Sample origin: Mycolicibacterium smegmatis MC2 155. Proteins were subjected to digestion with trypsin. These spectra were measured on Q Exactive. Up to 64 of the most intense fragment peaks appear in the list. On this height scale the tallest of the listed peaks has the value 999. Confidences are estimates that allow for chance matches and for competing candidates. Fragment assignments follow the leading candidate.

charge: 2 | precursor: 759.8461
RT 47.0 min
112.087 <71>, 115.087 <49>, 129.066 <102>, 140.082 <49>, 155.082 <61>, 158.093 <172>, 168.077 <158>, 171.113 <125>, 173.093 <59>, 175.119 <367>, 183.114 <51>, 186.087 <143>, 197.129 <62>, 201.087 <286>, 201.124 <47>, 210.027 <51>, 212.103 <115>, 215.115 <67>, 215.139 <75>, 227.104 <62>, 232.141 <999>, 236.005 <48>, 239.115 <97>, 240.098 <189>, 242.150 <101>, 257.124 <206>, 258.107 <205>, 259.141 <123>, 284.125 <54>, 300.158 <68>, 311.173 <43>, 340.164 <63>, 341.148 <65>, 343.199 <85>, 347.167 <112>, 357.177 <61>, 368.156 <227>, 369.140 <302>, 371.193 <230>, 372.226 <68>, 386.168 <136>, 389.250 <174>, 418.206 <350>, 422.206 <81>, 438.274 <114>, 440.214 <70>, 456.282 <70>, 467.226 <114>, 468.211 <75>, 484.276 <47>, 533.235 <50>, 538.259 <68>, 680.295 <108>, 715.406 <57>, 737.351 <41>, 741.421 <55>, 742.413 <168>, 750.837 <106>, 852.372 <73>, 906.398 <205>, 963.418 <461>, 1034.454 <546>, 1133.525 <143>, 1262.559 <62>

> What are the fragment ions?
{"175.12": "y1", "232.14": "y2", "347.17": "y3", "418.21": "y4", "533.24": "y5", "680.30": "y6", "906.40": "y8", "963.42": "y9", "1034.45": "y10", "1133.53": "y11", "1262.56": "y12", "186.09": "b2", "257.12": "b3", "386.17": "b4", "215.12": "y2-NH3", "168.08": "b2-H2O", "239.12": "b3-H2O", "240.10": "b3-NH3", "368.16": "b4-H2O", "369.14": "b4-NH3", "467.23": "b5-H2O", "468.21": "b5-NH3", "538.26": "b6-H2O", "158.09": "a2", "750.84": "parent-H2O²⁺", "129.07": "internal GA", "155.08": "internal GP", "171.11": "internal VA", "173.09": "internal AE-CO", "201.09": "internal AE", "227.10": "internal PE", "258.11": "internal GAE", "284.13": "internal GPE", "300.16": "internal AEV", "357.18": "internal GAEV", "371.19": "internal AEVA", "112.09": "immonium R-NH3"}

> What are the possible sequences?
1) QGAEVAGPEFDAN[+0.9840]GR (prob. 0.99)

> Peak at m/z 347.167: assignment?
You are looking at y3 at m/z 347.167, which corresponds to the last 3 residues (NGR), charge 1+.